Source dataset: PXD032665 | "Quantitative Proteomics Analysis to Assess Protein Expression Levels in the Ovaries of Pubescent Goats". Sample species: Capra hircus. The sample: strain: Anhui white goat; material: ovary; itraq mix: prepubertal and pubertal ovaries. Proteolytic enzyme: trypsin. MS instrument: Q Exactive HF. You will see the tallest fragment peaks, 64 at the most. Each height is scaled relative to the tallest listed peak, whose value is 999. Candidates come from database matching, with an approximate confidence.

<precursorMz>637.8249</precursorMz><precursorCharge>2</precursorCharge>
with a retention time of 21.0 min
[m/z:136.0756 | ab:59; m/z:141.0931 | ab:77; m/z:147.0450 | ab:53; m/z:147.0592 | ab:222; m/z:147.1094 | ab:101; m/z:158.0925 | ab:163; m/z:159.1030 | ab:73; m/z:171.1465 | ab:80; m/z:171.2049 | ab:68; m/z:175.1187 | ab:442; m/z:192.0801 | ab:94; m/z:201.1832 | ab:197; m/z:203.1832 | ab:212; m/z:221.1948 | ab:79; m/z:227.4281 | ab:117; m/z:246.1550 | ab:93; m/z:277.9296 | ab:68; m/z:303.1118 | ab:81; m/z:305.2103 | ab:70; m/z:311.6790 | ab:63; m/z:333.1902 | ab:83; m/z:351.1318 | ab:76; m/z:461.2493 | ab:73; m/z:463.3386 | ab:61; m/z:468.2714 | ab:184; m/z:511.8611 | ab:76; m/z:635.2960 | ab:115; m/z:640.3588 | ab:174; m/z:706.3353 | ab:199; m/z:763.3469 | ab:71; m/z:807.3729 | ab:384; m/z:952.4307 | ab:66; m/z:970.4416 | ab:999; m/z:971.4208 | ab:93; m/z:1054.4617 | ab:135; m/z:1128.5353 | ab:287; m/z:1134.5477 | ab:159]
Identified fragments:
imm(Y): 136.0756
y1-NH3: 158.0925
y1: 175.1187
y2: 246.1550
whole tag: 305.2103
y3: 333.1902
y4: 461.2493
b1: 468.2714
y5: 635.2960
b3: 640.3588
y6: 706.3353
y7: 807.3729
Suggested sequence: (itraq8)-YTAC(pam)QSAR
Estimated probability: 0.90
Calculated monoisotopic mass: 1273.6392 Da
Cleavages seen: 7 of 7
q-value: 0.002
Protein match: Prothrombin (F2, A0A452FX21)
Location: 88-95
Stretches of unproven order: none